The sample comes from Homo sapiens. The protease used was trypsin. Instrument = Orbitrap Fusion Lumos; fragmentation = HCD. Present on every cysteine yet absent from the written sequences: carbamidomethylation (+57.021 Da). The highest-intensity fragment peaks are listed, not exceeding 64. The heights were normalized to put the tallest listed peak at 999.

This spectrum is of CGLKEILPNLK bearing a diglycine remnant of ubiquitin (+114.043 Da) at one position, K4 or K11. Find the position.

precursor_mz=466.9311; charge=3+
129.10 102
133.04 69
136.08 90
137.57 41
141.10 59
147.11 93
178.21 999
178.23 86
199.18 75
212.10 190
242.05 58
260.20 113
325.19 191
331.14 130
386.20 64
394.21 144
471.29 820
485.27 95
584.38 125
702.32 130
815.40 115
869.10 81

Take y4 at 471.29, y5 at 584.38 and b5 at 702.32: this evidence fits K4 and not K11. The modification is assigned to K4: CGLK[+114.0429]EILPNLK.

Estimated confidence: high
Annotation:
- y1-H2O, 129.10
- a1, 133.04
- y1, 147.11
- int(PN), 212.10
- y2, 260.20
- int(LPN), 325.19
- b3, 331.14
- y4, 471.29
- int(LK[+114.0429]E), 485.27
- y5, 584.38
- b5, 702.32
- b6, 815.40